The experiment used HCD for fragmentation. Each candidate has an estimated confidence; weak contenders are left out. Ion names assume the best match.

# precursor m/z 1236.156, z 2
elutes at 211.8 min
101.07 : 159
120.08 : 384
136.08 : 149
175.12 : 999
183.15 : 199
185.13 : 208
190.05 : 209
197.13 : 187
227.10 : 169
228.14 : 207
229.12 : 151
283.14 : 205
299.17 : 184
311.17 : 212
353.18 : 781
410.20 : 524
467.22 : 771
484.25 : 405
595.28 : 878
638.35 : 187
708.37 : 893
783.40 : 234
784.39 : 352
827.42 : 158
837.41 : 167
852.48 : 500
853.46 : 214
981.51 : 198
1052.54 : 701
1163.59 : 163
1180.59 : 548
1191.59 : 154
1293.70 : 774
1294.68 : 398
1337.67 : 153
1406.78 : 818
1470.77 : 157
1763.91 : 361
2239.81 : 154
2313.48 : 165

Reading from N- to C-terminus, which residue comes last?
R, arginine.

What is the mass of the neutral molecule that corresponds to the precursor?
Computed: 2470.297 Da. Method: (m/z − 1.00728) × 2.

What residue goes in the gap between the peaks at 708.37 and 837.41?
For a gap of 129.04, the match is glutamate (E), with residue mass 129.04.

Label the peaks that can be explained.
101.07,Imm-Q
175.12,y1
185.13,internal-LA
197.13,a2
228.14,internal-LN
229.12,internal-EV
299.17,internal-LQG
353.18,b3
410.20,b4
467.22,b5
595.28,b6
638.35,y11-18(2+)
708.37,b7
837.41,b8
852.48,y7
981.51,y8
1052.54,y9
1163.59,y10-17
1180.59,y10
1293.70,y11
1406.78,y12
1763.91,y15

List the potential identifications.
1. (pyro)-QLQGGQLEEVILQAEHELNLAR	secure